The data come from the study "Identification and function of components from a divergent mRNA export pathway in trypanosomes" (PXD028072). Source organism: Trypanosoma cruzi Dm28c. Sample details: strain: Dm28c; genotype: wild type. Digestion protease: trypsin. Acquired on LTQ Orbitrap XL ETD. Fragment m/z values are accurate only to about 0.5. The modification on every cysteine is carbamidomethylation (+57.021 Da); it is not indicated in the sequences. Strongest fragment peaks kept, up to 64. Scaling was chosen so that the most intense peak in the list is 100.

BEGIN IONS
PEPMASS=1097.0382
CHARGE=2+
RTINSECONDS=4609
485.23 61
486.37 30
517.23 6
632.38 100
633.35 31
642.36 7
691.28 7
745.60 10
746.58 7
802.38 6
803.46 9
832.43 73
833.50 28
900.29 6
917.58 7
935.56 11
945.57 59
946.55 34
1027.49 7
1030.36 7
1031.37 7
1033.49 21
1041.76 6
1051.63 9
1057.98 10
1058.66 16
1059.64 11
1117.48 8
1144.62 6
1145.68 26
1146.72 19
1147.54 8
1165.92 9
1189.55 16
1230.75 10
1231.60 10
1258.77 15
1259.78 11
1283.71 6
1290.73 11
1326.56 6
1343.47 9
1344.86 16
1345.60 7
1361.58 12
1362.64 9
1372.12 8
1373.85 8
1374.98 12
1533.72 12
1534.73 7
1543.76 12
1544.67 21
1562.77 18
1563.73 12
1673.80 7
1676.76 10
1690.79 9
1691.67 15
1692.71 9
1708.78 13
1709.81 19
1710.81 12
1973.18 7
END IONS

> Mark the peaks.
| m/z | ion |
|---|---|
| 485.23 | y4 |
| 632.38 | y5 |
| 745.60 | y6 |
| 832.43 | y7 |
| 945.57 | y8 |
| 1058.66 | y9 |
| 1145.68 | y10 |
| 1258.77 | y11 |
| 1373.85 | y12 |
| 1533.72 | y13 |
| 1361.58 | b12 |
| 1708.78 | b15 |
| 1041.76 | y9-NH3 |
| 642.36 | b6-H2O |
| 802.38 | b7-H2O |
| 1030.36 | b9-H2O |
| 1031.37 | b9-NH3 |
| 1117.48 | b10-H2O |
| 1543.76 | b14-H2O |
| 1544.67 | b14-NH3 |
| 1690.79 | b15-H2O |
| 1691.67 | b15-NH3 |
| 633.35 | y5 M+1 |
| 833.50 | y7 M+1 |
| 946.55 | y8 M+1 |
| 1059.64 | y9 M+1 |
| 1146.72 | y10 M+1 |
| 1259.78 | y11 M+1 |
| 1362.64 | b12 M+1 |
| 1534.73 | y13 M+1 |
| 1692.71 | b15-NH3 M+1 |

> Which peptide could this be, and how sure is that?
MLNGDECDLSILSLFPNVR
Confidence: near certain
Alternatives: nothing close

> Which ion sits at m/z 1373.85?
Ion y12 is the peak at m/z 1373.85: the last 12 residues (DLSILSLFPNVR), charge 1+.